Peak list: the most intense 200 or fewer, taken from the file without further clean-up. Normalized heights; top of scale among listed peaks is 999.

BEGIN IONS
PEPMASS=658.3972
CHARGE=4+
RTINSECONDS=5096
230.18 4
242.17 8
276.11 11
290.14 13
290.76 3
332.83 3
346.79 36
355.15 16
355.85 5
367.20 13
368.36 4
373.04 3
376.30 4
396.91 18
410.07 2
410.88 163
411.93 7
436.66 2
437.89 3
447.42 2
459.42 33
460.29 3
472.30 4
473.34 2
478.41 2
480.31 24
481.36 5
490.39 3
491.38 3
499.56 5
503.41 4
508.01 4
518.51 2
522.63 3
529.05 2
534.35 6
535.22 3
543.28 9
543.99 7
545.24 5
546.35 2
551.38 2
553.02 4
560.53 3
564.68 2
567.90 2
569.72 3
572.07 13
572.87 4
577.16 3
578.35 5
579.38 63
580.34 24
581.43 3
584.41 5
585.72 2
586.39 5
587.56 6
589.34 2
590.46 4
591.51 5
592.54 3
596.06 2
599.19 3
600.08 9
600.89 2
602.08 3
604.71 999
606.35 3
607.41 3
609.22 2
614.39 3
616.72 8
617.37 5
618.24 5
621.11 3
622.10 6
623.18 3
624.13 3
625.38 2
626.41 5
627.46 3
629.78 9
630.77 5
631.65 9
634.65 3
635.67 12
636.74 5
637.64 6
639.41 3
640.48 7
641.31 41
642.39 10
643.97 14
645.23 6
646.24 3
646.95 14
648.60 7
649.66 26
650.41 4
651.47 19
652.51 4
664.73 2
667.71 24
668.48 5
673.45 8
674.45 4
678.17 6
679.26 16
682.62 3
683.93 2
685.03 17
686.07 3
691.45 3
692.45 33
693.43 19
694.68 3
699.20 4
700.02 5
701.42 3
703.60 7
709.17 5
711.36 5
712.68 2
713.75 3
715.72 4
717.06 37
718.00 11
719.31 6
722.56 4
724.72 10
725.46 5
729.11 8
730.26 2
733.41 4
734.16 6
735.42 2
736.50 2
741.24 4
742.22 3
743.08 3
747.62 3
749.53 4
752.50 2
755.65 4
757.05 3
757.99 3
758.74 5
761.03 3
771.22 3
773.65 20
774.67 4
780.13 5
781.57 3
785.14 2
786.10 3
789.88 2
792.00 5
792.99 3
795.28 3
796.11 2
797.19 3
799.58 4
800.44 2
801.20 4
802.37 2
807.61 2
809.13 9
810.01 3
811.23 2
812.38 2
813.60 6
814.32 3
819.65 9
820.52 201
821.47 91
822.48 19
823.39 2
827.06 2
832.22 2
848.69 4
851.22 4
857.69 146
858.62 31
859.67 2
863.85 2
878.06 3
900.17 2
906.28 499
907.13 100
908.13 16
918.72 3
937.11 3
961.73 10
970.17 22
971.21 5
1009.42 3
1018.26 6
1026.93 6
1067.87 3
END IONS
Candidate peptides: {"[TMT6plex]-HIVLQPPAIVTQVMEVNK[TMT6plex]R": "very high, 99%"}
Modified residues: a TMT 6/10/11-plex tag on the N-terminus and a TMT 6/10/11-plex tag on K18 | Molecular formula: C113[13C]8H206N30[15N]2O30S | Theoretical neutral mass: 2629.5507 Da | Share of listed intensity explained: 70% | Backbone bonds with an ion: 8 of 18 | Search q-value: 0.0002 | Taxon: Mus musculus | Measured neutral mass: 2629.560 Da
Identified fragments: 346.79 is b(4)++, 410.88 is b(5)++, 459.42 is b(6)++, 480.31 is b(2), 481.36 is b(2) 13C, 579.38 is b(3), 580.34 is b(3) 13C, 604.71 is y(14)+++, 649.66 is b(10)++, 667.71 is y(9)++, 692.45 is b(4), 693.43 is b(4) 13C, 717.06 is y(10)++, 773.65 is y(11)++, 820.52 is b(5), 821.47 is b(5) 13C, 857.69 is y(13)++, 906.28 is y(14)++, 970.17 is y(15)++

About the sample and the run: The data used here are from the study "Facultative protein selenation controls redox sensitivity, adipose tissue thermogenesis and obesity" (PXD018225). This sample is of Mus musculus origin. Peptides were produced with trypsin as the protease. The instrument was LTQ Orbitrap Velos, and the fragmentation method was CID. MS2 resolution: low (0.5 m/z tolerance).